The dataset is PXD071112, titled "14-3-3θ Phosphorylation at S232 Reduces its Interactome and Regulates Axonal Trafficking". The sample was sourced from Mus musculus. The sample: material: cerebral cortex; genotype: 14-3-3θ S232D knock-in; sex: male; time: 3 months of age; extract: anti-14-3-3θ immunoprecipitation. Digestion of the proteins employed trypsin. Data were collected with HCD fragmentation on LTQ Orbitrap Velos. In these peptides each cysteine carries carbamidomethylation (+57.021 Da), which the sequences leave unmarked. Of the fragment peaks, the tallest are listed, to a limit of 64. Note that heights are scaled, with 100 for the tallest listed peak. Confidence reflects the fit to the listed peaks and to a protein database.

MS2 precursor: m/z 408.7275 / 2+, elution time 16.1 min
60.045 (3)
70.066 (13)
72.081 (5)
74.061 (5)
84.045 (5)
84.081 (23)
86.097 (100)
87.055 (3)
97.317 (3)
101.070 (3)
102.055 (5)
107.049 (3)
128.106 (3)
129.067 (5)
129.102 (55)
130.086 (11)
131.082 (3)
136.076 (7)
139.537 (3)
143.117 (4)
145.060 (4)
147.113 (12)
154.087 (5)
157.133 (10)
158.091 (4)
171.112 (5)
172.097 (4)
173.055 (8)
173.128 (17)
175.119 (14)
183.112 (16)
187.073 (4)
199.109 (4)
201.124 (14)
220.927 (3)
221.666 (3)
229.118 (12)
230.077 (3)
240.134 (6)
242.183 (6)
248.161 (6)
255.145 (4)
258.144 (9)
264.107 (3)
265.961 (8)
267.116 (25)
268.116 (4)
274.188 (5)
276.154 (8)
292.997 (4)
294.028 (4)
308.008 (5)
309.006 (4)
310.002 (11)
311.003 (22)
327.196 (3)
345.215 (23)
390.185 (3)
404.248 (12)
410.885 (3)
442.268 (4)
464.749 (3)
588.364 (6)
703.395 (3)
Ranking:
1. KEVDPTK (90%)
Modifications: none
Molecular formula: C35H61N9O13
Theoretical neutral mass: 815.4389 Da
Cleavages seen: 4 of 6
Source protein: Vacuolar protein sorting-associated protein 54 (Vps54, Q5SPW0)
Neutral mass: 815.440 Da
Order not fixed by the main ion series: K1-E2, V3-D4
Fragment annotation: [(70.066, "P immonium"), (72.081, "V immonium"), (74.061, "T immonium"), (84.045, "E-H2O immonium"), (84.081, "K-NH3 immonium"), (102.055, "E immonium"), (129.102, "y1-H2O"), (130.086, "y1-NH3"), (147.113, "y1"), (240.134, "b2-H2O"), (248.161, "y2"), (258.144, "b2"), (327.196, "y3-H2O"), (345.215, "y3")]